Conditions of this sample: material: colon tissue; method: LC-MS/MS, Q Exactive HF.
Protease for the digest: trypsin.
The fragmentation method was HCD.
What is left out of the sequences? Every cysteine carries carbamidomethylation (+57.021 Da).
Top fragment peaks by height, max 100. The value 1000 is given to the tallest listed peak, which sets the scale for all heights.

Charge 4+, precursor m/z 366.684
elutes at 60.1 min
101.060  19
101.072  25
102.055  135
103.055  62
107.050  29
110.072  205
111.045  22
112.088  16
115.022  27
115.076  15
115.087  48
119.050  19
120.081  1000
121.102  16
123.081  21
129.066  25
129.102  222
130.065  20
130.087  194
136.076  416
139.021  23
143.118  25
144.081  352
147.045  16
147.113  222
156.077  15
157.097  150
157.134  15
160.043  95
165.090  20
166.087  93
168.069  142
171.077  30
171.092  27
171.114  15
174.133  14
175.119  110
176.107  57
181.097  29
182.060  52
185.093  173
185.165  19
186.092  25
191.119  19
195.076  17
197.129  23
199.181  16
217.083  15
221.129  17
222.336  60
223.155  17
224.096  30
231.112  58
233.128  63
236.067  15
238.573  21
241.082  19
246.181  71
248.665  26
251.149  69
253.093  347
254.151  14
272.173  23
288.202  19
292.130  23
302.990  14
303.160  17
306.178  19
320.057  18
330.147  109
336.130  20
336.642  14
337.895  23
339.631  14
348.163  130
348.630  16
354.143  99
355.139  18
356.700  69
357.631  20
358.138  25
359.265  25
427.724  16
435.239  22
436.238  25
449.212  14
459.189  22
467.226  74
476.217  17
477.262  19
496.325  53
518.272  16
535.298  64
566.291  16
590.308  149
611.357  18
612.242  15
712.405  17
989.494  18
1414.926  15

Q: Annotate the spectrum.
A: 147.113 -> y1, 246.181 -> y2, 359.265 -> y3, 496.325 -> y4, 248.665 -> y4 2+, 611.357 -> y5, 306.178 -> y5 2+, 712.405 -> y6, 356.700 -> y6 2+, 185.093 -> b2, 476.217 -> b4, 129.102 -> y1-H2O, 130.087 -> y1-NH3, 330.147 -> b3-H2O, 459.189 -> b4-NH3, 157.097 -> a2, 217.083 -> internal-TD, 223.155 -> internal-HL-CO, 251.149 -> internal-HL, 253.093 -> internal-DH, 292.130 -> internal-YQ, 336.130 -> internal-TDH-H2O, 354.143 -> internal-TDH, 467.226 -> internal-TDHL, 101.072 -> Q immonium, 102.055 -> E immonium, 110.072 -> H immonium, 120.081 -> F immonium, 136.076 -> Y immonium

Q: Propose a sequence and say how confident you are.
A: SPYQEFTDHLVK
Match probability: 99%